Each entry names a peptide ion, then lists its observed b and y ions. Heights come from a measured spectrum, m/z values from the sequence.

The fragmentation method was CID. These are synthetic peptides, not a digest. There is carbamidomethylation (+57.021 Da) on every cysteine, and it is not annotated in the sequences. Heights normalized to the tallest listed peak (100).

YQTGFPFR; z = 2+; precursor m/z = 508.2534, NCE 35
175.1190	4	y1
292.1292	58	b2
322.1874	2	y2
362.6925	2	y6^2+
393.1768	10	b3
419.2401	23	y3
426.7218	3	y7^2+
450.1983	4	b4
566.3085	5	y4
597.2667	9	b5
623.3300	25	y5
724.3777	100	y6
841.3879	2	b7

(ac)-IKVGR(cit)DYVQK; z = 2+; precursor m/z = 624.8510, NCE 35
275.1714	4	y2
284.1969	45	b2
299.1896	1	b5^2+
326.6687	1	y5^2+
356.7030	1	b6^2+
374.2398	3	y3
383.2653	28	b3
433.7220	1	y7^2+
440.2867	5	b4
483.2562	3	y8^2+
537.3031	13	y4
547.3036	6	y9^2+
551.7982	3	b9^2+
597.3719	14	b5
652.3301	14	y5
712.3988	9	b6
809.4152	7	y6
866.4366	55	y7
875.4622	4	b7
965.5051	100	y8
974.5306	8	b8
1102.5891	12	b9

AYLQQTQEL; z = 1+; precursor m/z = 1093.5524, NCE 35
348.1918	2	b3
476.2504	5	b4
490.2508	2	y4
604.3090	22	b5
618.3093	12	y5
705.3566	26	b6
746.3679	13	y6
833.4152	37	b7
859.4520	15	y7
962.4578	100	b8

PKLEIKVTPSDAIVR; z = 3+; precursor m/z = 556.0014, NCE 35
175.1190	2	y1
226.1550	23	b2
274.1874	2	y2
339.2391	12	b3
355.2340	2	b6^2+
379.2138	45	y7^2+
387.2714	4	y3
404.7682	9	b7^2+
429.7376	13	y8^2+
455.2920	23	b8^2+
458.3085	15	y4
468.2816	9	b4
503.8184	5	b9^2+
543.3193	11	y10^2+
547.3344	2	b10^2+
573.3355	10	y5
581.3657	11	b5
599.8613	35	y11^2+
604.8479	10	b11^2+
640.3665	4	b12^2+
660.3675	14	y6
664.3826	20	y12^2+
696.9085	3	b13^2+
709.4607	8	b6
720.9247	100	y13^2+
746.4427	2	b14^2+
757.4203	64	y7
784.9722	14	y14^2+
808.5291	5	b7
858.4680	25	y8
909.5768	12	b8
957.5364	13	y9
1085.6313	1	y10

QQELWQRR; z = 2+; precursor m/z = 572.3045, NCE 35
175.1190	43	y1
257.1244	10	b2
379.7246	100	y5^2+
386.1670	14	b3
444.2459	29	y6^2+
459.2786	14	y3
485.2487	38	b7^2+
499.2511	29	b4
508.2752	48	y7^2+
645.3580	14	y4
685.3304	10	b5
758.4420	43	y5
887.4846	10	y6
969.4901	67	b7

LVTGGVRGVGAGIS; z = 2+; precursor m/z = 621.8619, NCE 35
213.1598	6	b2
219.1339	2	y2
276.1554	3	y3
314.2074	3	b3
347.1925	4	y4
370.7243	2	b8^2+
371.2289	1	b4
404.2140	15	y5
428.2504	3	b5
465.2618	1	y11^2+
484.2878	5	b11^2+
503.2824	1	y6
512.7985	47	b12^2+
515.7856	53	y12^2+
527.3188	7	b6
560.3038	35	y7
565.3198	5	y13^2+
569.3406	100	b13^2+
683.4199	15	b7
716.4050	16	y8
740.4413	3	b8
815.4734	4	y9
839.5098	61	b9
872.4948	7	y10
896.5312	11	b10
929.5163	12	y11
967.5684	23	b11
1024.5898	31	b12
1030.5640	31	y12

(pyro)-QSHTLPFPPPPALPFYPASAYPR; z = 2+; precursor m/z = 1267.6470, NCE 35
435.2350	2	y3
437.1779	21	b4
506.2722	14	y4
550.2620	44	b5
593.3042	2	y5
647.3148	4	b6
664.3413	1	y6
761.3940	26	y7
773.9062	29	y14^2+
794.3832	47	b7
822.4327	12	y15^2+
870.9590	100	y16^2+
891.4359	8	b8
924.4574	6	y8
944.4932	2	y17^2+
988.4887	4	b9
1049.5616	6	y19^2+
1050.5331	8	b20^2+
1071.5258	2	y9
1085.5415	2	b10
1168.5786	64	y10
1253.6313	3	b12
1281.6626	9	y11
1352.6997	2	y12
1366.7155	23	b13
1449.7526	8	y13
1546.8053	15	y14
1610.8365	2	b15
1643.8580	20	y15
1740.9108	77	y16
1773.8999	6	b16
1887.9792	2	y17
1985.0320	20	y18

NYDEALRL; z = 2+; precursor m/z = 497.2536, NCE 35
278.1135	34	b2
288.2030	19	y2
393.1405	6	b3
401.2871	12	y3
431.7063	45	b7^2+
440.2322	14	y7^2+
472.3242	16	y4
522.1830	6	b4
593.2202	5	b5
601.3668	18	y5
706.3043	8	b6
716.3937	100	y6
862.4053	8	b7
879.4570	2	y7

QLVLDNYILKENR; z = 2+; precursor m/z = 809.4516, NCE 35
289.1619	17	y2
341.2183	25	b3
418.2045	25	y3
454.3024	8	b4
525.2905	67	y8^2+
546.2994	42	y4
569.3293	8	b5
639.3461	25	y10^2+
659.3835	58	y5
665.3743	17	b11^2+
683.3723	8	b6
688.8802	25	y11^2+
722.3958	25	b12^2+
745.4223	100	y12^2+
772.4676	67	y6
935.5309	25	y7
959.5197	17	b8
1049.5739	75	y8
1072.6038	17	b9
1164.6007	33	y9
1200.6987	8	b10
1277.6848	50	y10
1376.7533	25	y11
1443.7842	8	b12

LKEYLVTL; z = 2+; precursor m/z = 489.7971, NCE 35
233.1496	66	y2
242.1863	7	b2
332.2180	18	y3
371.2289	2	b3
424.2498	18	b7^2+
433.2551	4	y7^2+
445.3021	12	y4
534.2922	15	b4
608.3654	2	y5
647.3763	28	b5
737.4080	11	y6
746.4447	100	b6
847.4924	33	b7
865.5029	3	y7

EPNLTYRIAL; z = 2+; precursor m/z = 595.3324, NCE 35
203.1390	17	y2
227.1026	2	b2
316.2231	6	y3
318.1974	2	y5^2+
341.1456	3	b3
425.2633	2	y7^2+
437.7245	10	b7^2+
454.2296	4	b4
472.3242	50	y4
482.2847	9	y8^2+
494.2665	7	b8^2+
529.7851	24	b9^2+
530.8111	17	y9^2+
555.2773	6	b5
635.3875	70	y5
718.3406	5	b6
736.4352	100	y6
849.5193	7	y7
874.4418	3	b7
963.5622	3	y8
987.5258	6	b8
1058.5629	2	b9

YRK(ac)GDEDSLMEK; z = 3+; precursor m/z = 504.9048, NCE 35
147.1128	2	y1
160.5895	1	b2^2+
204.1016	1	y3^2+
260.6436	7	y4^2+
274.1530	5	b4^2+
276.1554	17	y2
304.1596	5	y5^2+
320.1717	18	b2
331.6665	87	b5^2+
361.6731	3	y6^2+
396.1878	62	b6^2+
407.1959	59	y3
426.1944	9	y7^2+
453.7012	100	b7^2+
483.7079	20	y8^2+
490.2773	11	b3
497.2173	32	b8^2+
520.2800	38	y4
547.2987	12	b4
553.7593	33	b9^2+
597.2714	32	y10^2+
607.3120	85	y5
619.2795	17	b10^2+
662.3256	25	b5
675.3219	19	y11^2+
683.8008	13	b11^2+
722.3389	81	y6
791.3682	15	b6
851.3815	20	y7
906.3952	5	b7
966.4084	3	y8
993.4272	4	b8
1106.5112	2	b9

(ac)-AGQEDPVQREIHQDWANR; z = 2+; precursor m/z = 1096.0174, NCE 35
546.2783	23	y4
661.3052	1	y5
789.3638	1	y6
823.3819	1	b14^2+
824.9188	100	y13^2+
882.4323	4	y14^2+
926.4227	2	y7
1039.5068	3	y8
1152.5280	2	b10
1168.5494	2	y9
1265.6121	1	b11
1402.6710	1	b12
1645.7565	11	b14